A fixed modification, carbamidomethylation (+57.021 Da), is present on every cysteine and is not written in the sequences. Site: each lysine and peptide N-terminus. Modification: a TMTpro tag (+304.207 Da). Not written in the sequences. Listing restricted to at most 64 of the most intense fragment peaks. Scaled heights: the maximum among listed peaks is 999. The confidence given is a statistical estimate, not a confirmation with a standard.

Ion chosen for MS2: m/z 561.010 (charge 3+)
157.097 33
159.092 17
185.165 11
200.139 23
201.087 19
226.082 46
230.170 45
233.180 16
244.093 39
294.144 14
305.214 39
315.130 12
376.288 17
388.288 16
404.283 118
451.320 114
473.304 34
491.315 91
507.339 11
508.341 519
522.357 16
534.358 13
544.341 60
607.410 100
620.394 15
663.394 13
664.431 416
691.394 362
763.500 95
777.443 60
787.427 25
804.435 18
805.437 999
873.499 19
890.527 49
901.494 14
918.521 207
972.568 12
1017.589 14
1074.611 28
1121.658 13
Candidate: VSAENIVGVGK (high)
Elemental formula: C62[13C]14H131N15[15N]4O22
Calculated mass: 1680.0067 Da
Bonds covered: 9 of 10
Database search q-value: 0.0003
From protein: Titin (TTN, A0A9F5I8Y1)
Position in protein: 22791-22801
Order taken from the database: A3-E4
Peak annotations: int VG at 157.10 | int AE at 201.09 | int EN-H2O at 226.08 | int EN at 244.09 | whole tag at 305.21 | int AEN at 315.13 | a1 at 376.29 | b1 at 404.28 | y1 at 451.32 | b2-H2O at 473.30 | b2 at 491.32 | y2 at 508.34 | a3 at 534.36 | b3-H2O at 544.34 | y3 at 607.41 | y4 at 664.43 | b4 at 691.39 | y5 at 763.50 | a5 at 777.44 | b5-H2O at 787.43 | b5 at 805.44 | a6 at 890.53 | b6-NH3 at 901.49 | b6 at 918.52 | b7 at 1017.59 | b8 at 1074.61

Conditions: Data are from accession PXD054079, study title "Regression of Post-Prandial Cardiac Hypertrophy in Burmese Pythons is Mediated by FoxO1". The sample is from Python bivittatus. Sample conditions: material: heart ventricle tissue; mixed: pooled feeding timepoints (TMT multiplex). Digestion of the proteins employed trypsin. The instrument used was Q Exactive HF-X. Fragments with a clear isotope pattern were recalculated as singly charged ions.